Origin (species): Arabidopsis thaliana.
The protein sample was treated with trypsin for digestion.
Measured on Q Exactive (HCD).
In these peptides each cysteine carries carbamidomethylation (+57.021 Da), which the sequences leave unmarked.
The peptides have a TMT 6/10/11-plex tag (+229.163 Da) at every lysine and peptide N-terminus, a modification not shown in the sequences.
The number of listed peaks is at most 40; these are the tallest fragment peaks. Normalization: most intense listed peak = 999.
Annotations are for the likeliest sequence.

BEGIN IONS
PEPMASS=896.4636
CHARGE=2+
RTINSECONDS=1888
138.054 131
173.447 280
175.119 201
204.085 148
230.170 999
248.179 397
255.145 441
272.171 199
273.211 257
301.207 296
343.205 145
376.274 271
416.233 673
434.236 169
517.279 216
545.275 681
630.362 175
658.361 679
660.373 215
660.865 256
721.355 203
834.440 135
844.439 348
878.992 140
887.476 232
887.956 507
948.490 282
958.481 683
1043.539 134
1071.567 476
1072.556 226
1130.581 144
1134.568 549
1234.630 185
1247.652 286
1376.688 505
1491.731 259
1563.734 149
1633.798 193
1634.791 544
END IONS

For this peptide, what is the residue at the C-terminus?
R (arginine).

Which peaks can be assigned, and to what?
  175.119 y1
  230.170 whole tag
  255.145 y2-NH3
  272.171 y2
  273.211 a1
  301.207 b1
  343.205 y3
  416.233 b2
  517.279 a3
  545.275 b3
  630.362 a4
  658.361 b4
  721.355 y6
  834.440 y7
  844.439 b5
  887.956 p-NH3++
  948.490 y8
  958.481 b6
  1071.567 b7
  1134.568 y9
  1234.630 b8
  1247.652 y10
  1376.688 y11
  1491.731 y12

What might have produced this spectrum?
ADEIWNIYNTAPR
Confidence: 0.99

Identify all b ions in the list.
b1, b2, b3, b4, b5, b6, b7 and b8.

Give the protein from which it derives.
Probable inactive ATP-dependent zinc metalloprotease FTSHI 4, chloroplastic (FTSHI4, F4KF14), residues 745 to 757 (other genes whose proteins hold it: 3).